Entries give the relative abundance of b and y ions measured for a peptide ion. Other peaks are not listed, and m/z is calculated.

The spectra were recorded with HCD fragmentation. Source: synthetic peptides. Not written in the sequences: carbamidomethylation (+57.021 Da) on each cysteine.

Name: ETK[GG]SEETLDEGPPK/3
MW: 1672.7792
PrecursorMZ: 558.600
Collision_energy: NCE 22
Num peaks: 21
147.1128 60 y1
231.0975 40 b2
244.1656 40 y2
321.6583 40 y6++
341.2183 130 y3
378.2003 170 y7++
398.2398 150 y4
409.6800 30 b6++
428.7242 160 y8++
460.2038 40 b7++
493.2455 40 y9++
527.2824 190 y5
574.2593 40 b9++
642.3093 999 y6
689.3101 60 b5
722.3517 110 y12++
755.3934 440 y7
818.3527 70 b6
856.4411 310 y8
919.4003 150 b7
985.4836 50 y9

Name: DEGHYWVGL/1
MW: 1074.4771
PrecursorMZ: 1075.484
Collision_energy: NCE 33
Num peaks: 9
288.1918 20 y3
302.0983 10 b3
439.1572 999 b4
602.2205 859 b5
774.3933 20 y6
788.2998 390 b6
831.4148 20 y7
887.3682 220 b7
944.3897 40 b8

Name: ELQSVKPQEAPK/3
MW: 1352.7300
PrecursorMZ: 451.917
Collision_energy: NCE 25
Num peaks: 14
147.1128 20 y1
243.1339 50 b2
244.1656 90 y2
315.2027 50 y3
335.1819 80 y6++
399.2294 440 y7++
444.2453 20 y4
448.7636 110 y8++
492.2797 999 y9++
556.3090 380 y10++
572.3038 10 y5
612.8510 20 y11++
669.3566 290 y6
797.4516 50 y7

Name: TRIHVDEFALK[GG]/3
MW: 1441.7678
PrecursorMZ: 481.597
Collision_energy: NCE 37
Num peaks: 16
254.6532 150 b4++
258.1561 70 b2
261.1557 190 y1
304.1874 40 b5++
361.7008 599 b6++
371.2401 40 b3
374.2398 60 y2
426.2221 999 b7++
499.7563 490 b8++
508.2990 519 b4
535.2749 190 b9++
607.3674 120 b5
722.3944 200 b6
851.4370 290 b7
998.5054 80 b8
1069.5425 170 b9

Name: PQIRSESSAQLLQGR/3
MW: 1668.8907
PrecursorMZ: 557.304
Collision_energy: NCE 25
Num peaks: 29
175.1190 20 y1
226.1186 100 b2
232.1404 120 y2
237.1452 50 y4++
293.6872 80 y5++
356.1928 70 b6++
357.7165 90 y6++
360.1990 370 y3
393.2350 40 y7++
399.7089 60 b7++
443.2249 130 b8++
473.2831 809 y4
478.7434 250 b9++
542.7727 999 b10++
586.3671 719 y5
599.3148 430 b11++
655.8568 100 b12++
711.3784 50 b6
714.4257 400 y6
719.8860 40 b13++
722.8970 250 y13++
785.4628 80 y7
786.9263 190 y14++
798.4105 60 b7
885.4424 140 b8
956.4796 270 b9
959.5269 20 y9
1084.5382 200 b10
1197.6222 40 b11

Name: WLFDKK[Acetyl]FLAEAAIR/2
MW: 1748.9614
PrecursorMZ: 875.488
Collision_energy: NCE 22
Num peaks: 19
175.1190 90 y1
300.1707 130 b2
430.2773 240 y4
559.3198 80 y5
562.2660 140 b4
594.8586 310 y10++
630.3569 300 y6
652.3721 110 y11++
690.3610 130 b5
725.9062 999 y12++
743.4410 90 y7
782.4483 280 y13++
860.4665 270 b6
890.5094 440 y8
1007.5349 100 b7
1060.6150 559 y9
1188.7100 260 y10
1320.6987 110 b10
1450.8053 100 y12

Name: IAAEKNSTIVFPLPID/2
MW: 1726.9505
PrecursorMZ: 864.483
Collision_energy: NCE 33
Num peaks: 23
185.1284 20 b2
247.1288 70 y2
256.1656 20 b3
344.1816 999 y3
385.2082 20 b4
457.2657 50 y4
464.7585 20 b9++
513.3031 20 b5
514.2928 30 b10++
554.3184 140 y5
587.8270 10 b11++
627.3461 30 b6
636.3533 20 b12++
701.3868 140 y6
714.3781 20 b7
741.4218 10 b14++
772.4219 20 y14++
815.4258 30 b8
928.5098 80 b9
1027.5782 100 b10
1174.6466 100 b11
1271.6995 10 b12
1384.7834 70 b13

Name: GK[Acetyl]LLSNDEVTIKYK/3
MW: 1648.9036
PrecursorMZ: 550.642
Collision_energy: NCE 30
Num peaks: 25
147.1128 70 y1
228.1343 999 b2
310.1761 170 y2
326.7050 40 y5++
341.2183 350 b3
376.2393 30 y6++
438.2711 180 y3
440.7606 10 y7++
454.3024 60 b4
498.2740 30 y8++
541.3344 20 b5
551.3552 100 y4
555.2955 120 y9++
598.8115 549 y10++
652.4028 340 y5
655.3535 559 y11++
711.8956 539 y12++
751.4713 180 y6
770.4043 30 b7
880.5139 90 y7
899.4469 20 b8
995.5408 100 y8
1109.5837 70 y9
1196.6157 230 y10
1309.6998 20 y11

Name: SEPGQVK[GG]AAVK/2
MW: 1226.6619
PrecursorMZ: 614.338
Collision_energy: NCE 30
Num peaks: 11
147.1128 40 y1
217.0819 60 b2
246.1812 20 y2
317.2183 10 y3
388.2554 20 y4
506.3009 999 y9++
630.3933 50 y5
729.4617 50 y6
857.5203 20 y7
914.5418 60 y8
1011.5945 140 y9

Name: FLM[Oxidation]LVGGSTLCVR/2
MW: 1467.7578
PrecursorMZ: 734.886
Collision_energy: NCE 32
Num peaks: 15
175.1190 40 y1
261.1598 70 b2
274.1874 20 y2
408.1952 350 b3
434.2180 30 y3
521.2792 90 b4
547.3021 20 y4
620.3477 20 b5
648.3497 30 y5
735.3818 80 y6
792.4033 140 y7
849.4247 999 y8
948.4931 420 y9
1061.5771 250 y10
1208.6125 40 y11

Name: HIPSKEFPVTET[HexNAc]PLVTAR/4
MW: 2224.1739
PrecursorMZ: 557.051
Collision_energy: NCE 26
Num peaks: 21
175.1190 30 y1
223.6397 40 y4++
246.1561 50 y2
251.1503 380 b2
328.7081 999 y6++
347.2037 340 y3
348.2030 50 b3
446.2722 659 y4
518.2847 40 b9++
523.9313 20 b12+++
559.3562 230 y5
568.8086 50 b10++
633.3299 130 b11++
656.4090 729 y6
684.3614 120 b17+++
785.3934 180 b12++
839.4410 30 b7
890.4618 50 b14++
1035.5621 40 b9
1136.6099 40 b10
1265.6525 170 b11

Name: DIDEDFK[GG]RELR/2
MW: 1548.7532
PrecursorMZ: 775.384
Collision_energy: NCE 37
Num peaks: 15
175.1190 460 y1
229.1183 200 b2
288.2030 579 y2
344.1452 140 b3
408.2459 40 y5++
417.2456 150 y3
473.1878 40 b4
481.7802 999 y6++
539.2936 230 y7++
588.2148 30 b5
603.8149 669 y8++
661.3284 100 y9++
717.8704 450 y10++
1133.5222 60 b8
1262.5648 150 b9